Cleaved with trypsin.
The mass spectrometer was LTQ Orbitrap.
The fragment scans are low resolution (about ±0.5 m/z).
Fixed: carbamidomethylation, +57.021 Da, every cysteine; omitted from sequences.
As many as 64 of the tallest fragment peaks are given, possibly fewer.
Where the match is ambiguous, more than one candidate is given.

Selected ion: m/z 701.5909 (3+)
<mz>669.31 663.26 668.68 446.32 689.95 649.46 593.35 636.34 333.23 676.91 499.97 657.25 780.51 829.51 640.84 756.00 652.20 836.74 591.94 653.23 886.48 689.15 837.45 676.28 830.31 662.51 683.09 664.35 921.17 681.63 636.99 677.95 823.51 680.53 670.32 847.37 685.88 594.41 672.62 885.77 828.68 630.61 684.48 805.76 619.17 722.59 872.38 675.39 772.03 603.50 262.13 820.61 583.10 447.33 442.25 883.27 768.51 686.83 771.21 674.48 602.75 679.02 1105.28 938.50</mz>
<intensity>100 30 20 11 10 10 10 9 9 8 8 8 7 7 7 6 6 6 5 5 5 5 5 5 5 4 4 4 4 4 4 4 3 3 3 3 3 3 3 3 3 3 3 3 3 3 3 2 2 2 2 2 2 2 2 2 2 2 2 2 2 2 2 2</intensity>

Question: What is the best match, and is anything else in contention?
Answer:
  KKNS(ph)DDDDS(ph)DDDFLASR [99%]

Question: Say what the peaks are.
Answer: 262.13: y2 | 333.23: y3 | 446.32: y4 | 447.33: y4 isotope | 591.94: b10-H3PO4++ | 593.35: y5 | 594.41: y5 isotope | 636.34: b5-NH3 | 640.84: b10++ | 649.46: b11-H3PO4++ | 668.68: y11++ | 669.31: precursor-H3PO4+++ | 676.91: y12-H3PO4++ | 780.51: b13-H3PO4++ | 823.51: y7 | 836.74: b14-H3PO4++ | 872.38: b15-H3PO4++ | 883.27: b7 | 885.77: b14++ | 938.50: y8 | 1105.28: y9

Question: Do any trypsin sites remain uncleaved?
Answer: 2, C-terminal to K1 and K2.